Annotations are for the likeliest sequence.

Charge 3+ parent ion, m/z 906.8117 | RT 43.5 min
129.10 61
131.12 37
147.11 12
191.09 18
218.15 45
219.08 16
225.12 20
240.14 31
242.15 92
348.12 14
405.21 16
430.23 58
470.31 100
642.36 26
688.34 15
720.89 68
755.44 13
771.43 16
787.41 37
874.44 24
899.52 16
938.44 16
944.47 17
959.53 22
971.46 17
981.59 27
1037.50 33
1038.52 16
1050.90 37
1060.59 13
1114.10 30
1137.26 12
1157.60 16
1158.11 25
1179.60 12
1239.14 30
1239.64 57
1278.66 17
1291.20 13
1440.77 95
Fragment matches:
b2-NH3 225.12
b2 242.15
b3 405.21
y4 470.31
y6 642.36
b12++ 688.34
y13++ 720.89
y7 755.44
y9 959.53
y10 1060.59
y20++ 1114.10
y21++ 1157.60
y21++ isotope 1158.11
b10 1179.60
y22++ 1239.14
y22++ isotope 1239.64
b11 1278.66
y13 1440.77
Best hit: LQYSPENPLHVPPWTGFIGDPVVR
P(correct): 90%
Lower-ranked matches: none found
Chemical formula: C128H188N32O34
Theoretical neutral mass: 2717.3966 Da
Error: +6.1 ppm
Explained intensity: 54%
Backbone bonds with an ion: 11 of 23
Termini: one end was not made by the enzyme
Order not shown by the fragments: L1-Q2, P5-H10, P13-W14, G16-F17, G19-D20, P21-R24

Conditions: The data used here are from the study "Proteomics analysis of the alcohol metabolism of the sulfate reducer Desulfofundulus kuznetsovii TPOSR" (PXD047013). The specimen is from Desulfofundulus sp. TPOSR. Experimental condition: strain: TPOSR (DSM 110707); genome: GCF_011393055.1; material: cells; treatment: lactate (20 mM) as electron donor; time: mid-exponential phase. Digestion of the proteins employed trypsin. Fragmentation was carried out by HCD, with Orbitrap Exploris 480 as the instrument.